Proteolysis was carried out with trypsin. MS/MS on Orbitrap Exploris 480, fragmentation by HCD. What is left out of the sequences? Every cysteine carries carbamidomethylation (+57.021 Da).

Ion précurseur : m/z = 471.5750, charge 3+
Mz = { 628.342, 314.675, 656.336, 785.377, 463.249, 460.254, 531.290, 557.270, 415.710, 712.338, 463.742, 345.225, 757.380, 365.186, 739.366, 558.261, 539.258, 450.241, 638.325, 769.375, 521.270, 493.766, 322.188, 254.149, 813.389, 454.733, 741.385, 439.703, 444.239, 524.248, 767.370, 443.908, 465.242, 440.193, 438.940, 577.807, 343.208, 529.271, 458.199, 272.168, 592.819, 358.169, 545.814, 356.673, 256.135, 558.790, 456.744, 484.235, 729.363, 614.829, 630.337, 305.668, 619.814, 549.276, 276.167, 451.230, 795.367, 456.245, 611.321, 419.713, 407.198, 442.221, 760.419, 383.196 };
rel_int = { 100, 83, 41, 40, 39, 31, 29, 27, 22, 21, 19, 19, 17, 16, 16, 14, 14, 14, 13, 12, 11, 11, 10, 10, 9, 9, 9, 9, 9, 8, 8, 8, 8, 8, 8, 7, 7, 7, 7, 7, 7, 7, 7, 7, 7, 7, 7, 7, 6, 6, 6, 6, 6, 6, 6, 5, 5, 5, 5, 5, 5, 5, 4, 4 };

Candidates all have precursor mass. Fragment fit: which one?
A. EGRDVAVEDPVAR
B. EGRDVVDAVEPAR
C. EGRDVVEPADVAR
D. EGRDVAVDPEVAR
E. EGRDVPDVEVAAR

C fits best. The b and y ion matches total 4 for A, 6 for B, 11 for C, 4 for D and 3 for E.

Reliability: 99%
Annotated peaks: 345.225 (y3+), 460.254 (y4+), 531.290 (y5+), 628.342 (y6+), 314.675 (y6++), 757.380 (y7+), 458.199 (b4+), 557.270 (b5+), 656.336 (b6+), 785.377 (b7+), 619.814 (b12++), 611.321 (y6-NH3+), 305.668 (y6-H2O++), 739.366 (y7-H2O+), 440.193 (b4-H2O+), 539.258 (b5-H2O+), 638.325 (b6-H2O+), 767.370 (b7-H2O+), 529.271 (a5+), 383.196 (PADV internal)